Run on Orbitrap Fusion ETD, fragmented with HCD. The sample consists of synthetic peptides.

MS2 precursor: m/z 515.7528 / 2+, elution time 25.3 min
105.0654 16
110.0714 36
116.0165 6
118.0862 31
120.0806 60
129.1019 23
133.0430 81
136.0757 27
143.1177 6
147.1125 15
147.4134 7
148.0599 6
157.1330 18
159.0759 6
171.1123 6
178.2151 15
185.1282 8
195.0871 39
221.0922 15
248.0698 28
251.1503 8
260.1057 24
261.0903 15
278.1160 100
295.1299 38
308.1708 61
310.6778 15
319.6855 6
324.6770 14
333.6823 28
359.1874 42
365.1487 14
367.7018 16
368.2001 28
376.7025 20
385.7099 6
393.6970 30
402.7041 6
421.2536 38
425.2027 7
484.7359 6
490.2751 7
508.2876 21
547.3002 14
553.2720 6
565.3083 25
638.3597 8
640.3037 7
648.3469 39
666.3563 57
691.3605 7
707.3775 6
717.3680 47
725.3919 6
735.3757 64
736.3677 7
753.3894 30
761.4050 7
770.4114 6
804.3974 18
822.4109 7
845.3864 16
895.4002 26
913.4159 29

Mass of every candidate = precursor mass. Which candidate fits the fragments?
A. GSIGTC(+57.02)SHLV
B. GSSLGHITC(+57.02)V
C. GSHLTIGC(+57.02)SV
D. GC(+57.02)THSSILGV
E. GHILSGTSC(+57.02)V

(E)

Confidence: confident
Fragment annotation:
118.09	y1
278.12	y2
365.15	y3
195.09	b2
308.17	b3
421.25	b4
508.29	b5
565.31	b6
666.36	b7
333.68	b7(2+)
753.39	b8
913.42	b9
260.11	y2-18
490.28	b5-18
547.30	b6-18
648.35	b7-18
324.68	b7-18(2+)
735.38	b8-18
895.40	b9-18
638.36	a7
725.39	a8
159.08	internal GT
248.07	internal SC(+57.02)
251.15	internal HI
359.19	internal LSGT
110.07	immonium H
133.04	immonium C(cam)
736.37	b8-18+i